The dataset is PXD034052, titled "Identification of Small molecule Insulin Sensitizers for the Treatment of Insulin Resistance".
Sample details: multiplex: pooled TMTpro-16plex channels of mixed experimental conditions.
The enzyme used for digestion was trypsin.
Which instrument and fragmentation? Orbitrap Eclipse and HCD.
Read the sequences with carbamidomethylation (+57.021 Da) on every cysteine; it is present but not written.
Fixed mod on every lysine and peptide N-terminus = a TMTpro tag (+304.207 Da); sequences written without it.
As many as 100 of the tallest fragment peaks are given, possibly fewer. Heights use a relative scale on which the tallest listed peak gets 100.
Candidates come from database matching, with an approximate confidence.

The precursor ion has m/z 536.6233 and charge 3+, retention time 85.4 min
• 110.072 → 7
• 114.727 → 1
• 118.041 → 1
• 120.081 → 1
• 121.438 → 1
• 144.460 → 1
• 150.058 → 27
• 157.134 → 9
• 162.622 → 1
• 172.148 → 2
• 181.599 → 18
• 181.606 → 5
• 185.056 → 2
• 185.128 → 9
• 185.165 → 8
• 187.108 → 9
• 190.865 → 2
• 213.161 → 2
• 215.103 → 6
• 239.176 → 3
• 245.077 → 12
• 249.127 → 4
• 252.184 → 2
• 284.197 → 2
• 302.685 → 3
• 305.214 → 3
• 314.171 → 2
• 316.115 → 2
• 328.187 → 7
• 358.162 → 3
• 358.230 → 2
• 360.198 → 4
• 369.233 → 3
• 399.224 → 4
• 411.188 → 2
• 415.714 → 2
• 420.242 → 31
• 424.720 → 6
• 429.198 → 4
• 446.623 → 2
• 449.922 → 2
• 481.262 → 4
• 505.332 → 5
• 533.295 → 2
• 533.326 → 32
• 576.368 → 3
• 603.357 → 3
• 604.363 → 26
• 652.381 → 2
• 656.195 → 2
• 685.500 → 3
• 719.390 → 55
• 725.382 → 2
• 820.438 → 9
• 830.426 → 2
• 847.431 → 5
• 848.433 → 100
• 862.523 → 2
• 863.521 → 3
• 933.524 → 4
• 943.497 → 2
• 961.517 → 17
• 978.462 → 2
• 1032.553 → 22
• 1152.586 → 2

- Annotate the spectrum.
  y1+ +M at 150.058, y2+ +V at 249.127, b1+ +D at 420.242, b2+ +L at 533.326, b3+ +A at 604.363, b4+ +D at 719.390, b5+ +E at 848.433, b6+ +L at 961.517, b7+ +A at 1032.553, b5-H2O+ at 830.426, a2+ at 505.332, a3+ at 576.368, a5+ at 820.438, a6+ at 933.524, int LA-CO at 157.134, int LA at 185.128, int LV-CO at 185.165, int VD-CO at 187.108, int LV at 213.161, int VD at 215.103, int DE at 245.077, int ALV at 284.197, int ELA at 314.171, int ADE at 316.115, int LVD at 328.187, int DEL at 358.162, int ALVD at 399.224, int LADE at 429.198, tag ion at 305.214

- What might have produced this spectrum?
  DLADELALVDVM - 0.99

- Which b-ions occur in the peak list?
  b1, b2, b3, b4, b5, b6 and b7.

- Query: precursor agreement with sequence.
  Error +2.0 ppm vs. calculated m/z 536.6222.